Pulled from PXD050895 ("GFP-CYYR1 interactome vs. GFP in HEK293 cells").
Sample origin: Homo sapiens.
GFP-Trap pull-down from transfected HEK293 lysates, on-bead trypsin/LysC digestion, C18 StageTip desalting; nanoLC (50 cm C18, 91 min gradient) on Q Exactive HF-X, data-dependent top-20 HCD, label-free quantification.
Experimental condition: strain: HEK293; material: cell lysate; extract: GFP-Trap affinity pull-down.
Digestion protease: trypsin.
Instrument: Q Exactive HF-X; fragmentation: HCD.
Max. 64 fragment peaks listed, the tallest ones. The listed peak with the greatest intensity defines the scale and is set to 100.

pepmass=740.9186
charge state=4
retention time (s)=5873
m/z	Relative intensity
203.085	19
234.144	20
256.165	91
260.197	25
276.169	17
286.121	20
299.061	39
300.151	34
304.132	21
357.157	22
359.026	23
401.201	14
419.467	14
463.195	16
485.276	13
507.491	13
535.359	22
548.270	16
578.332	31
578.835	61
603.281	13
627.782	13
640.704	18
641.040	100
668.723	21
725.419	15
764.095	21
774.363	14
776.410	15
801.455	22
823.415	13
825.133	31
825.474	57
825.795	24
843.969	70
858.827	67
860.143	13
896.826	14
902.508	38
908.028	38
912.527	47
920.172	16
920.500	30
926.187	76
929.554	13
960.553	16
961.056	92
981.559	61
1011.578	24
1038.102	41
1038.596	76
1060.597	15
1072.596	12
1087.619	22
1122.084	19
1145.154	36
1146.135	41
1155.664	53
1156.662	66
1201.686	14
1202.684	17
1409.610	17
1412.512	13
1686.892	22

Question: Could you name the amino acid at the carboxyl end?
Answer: K (lysine).

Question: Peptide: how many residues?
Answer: 26 residues.

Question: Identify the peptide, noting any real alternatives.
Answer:
#1 ALAMTALDVIFKPELLEGIREDFKLK [almost certain]

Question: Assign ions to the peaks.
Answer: b3 = 256.165, y2 = 260.197, int(AMT-H2O) = 286.121, int(AMT) = 304.132, int(TALD) = 401.201, y4 = 535.359, y18 3+ = 725.419, y20 3+ = 801.455, y21 3+ = 825.133, y21 3+ M+1 = 825.474, y14 2+ = 843.969, y22 3+ = 858.827, y23 3+ = 902.508, y15 2+ = 908.028, y24 3+ = 926.187, y16 2+ = 981.559, y17 2+ = 1038.102, y17 2+ M+1 = 1038.596, y18 2+ = 1087.619, y19 2+ = 1145.154, y20 2+ = 1201.686